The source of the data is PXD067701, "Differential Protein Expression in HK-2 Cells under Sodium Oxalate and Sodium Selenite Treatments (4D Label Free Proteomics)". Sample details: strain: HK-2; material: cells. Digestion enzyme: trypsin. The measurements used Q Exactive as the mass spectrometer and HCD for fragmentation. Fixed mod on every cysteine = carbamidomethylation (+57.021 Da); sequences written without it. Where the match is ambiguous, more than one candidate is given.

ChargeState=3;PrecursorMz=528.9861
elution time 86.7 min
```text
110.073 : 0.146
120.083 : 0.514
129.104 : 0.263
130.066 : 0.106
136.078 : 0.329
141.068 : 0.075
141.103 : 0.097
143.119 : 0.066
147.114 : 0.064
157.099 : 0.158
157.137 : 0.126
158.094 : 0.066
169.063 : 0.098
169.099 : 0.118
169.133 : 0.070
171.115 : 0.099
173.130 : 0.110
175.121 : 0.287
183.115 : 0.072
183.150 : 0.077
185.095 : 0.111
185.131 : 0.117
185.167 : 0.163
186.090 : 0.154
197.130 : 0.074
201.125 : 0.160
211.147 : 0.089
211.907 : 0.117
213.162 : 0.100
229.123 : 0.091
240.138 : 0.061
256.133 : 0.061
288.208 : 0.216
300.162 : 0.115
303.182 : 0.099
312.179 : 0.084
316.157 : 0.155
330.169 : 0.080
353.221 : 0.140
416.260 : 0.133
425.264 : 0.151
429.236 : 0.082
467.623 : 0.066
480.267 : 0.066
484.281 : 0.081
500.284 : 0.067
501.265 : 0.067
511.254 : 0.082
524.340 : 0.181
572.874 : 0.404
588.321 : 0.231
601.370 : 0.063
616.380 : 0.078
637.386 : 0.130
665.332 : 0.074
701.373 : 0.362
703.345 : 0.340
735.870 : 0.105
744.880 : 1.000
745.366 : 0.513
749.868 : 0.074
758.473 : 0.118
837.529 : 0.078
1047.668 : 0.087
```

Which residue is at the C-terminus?
R, arginine.

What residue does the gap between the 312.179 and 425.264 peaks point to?
Gap 113.085: leucine or isoleucine (L/I), residue mass 113.084.

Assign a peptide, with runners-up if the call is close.
ANPASPPLSLLVLHR
Est. probability: 0.99

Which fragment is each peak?
572.874 = y10^2; 175.121 = y1; 524.340 = y4; 186.090 = b2; 425.264 = y3; 110.073 = imm. H; 169.063 = b2-NH3; 1047.668 = y9; 312.179 = y2; 616.380 = y11^2; 837.529 = y7; 158.094 = a2